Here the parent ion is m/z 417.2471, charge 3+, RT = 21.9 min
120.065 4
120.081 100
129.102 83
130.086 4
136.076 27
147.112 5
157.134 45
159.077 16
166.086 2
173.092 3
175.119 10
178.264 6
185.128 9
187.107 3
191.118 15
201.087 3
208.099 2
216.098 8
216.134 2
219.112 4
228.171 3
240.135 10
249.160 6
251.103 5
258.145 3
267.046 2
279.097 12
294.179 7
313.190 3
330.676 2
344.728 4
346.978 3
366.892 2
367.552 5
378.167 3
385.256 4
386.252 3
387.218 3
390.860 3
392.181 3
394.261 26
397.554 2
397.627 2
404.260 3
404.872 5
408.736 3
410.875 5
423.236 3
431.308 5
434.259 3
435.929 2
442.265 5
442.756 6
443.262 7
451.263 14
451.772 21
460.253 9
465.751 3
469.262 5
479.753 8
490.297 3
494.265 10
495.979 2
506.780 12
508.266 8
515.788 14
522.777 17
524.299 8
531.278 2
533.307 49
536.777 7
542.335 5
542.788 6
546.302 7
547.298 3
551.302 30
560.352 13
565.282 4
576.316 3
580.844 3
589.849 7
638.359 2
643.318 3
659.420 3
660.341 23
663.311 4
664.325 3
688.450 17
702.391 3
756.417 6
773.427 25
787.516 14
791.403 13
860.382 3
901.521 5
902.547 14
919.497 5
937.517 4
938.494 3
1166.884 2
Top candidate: ALYDVKERKK - 99%
Modifications: none
Theoretical neutral mass: 1248.7190 Da
Mass error: +0.4 ppm
Intensity explained: 41%
Bond coverage: 8 of 9
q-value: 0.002
Measured neutral mass: 1248.719 Da
Residues whose order the peaks leave open: R8-K9
Fragment ions:
y1	147.112
y3	431.308
y4	560.352
y5	688.450
y5^2	344.728
y6	787.516
y6^2	394.261
y7	902.547
y7^2	451.772
y8^2	533.307
y9^2	589.849
b2	185.128
y1-H2O	129.102
y1-NH3	130.086
y4-H2O	542.335
y6-H2O^2	385.256
y7-NH3^2	443.262
y8-H2O^2	524.299
y9-H2O^2	580.844
b8-NH3^2	479.753
a2	157.134
int YDV	378.167
int LYD	392.181
immonium Y	136.076

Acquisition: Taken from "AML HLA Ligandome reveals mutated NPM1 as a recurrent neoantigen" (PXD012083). Sample origin: Homo sapiens. Sample conditions: clinical group: acute myeloid leukemia; extract: HLA-bound peptides (immunoprecipitation). The peptides under study were measured in the absence of a protease digestion step. The data were collected using HCD fragmentation.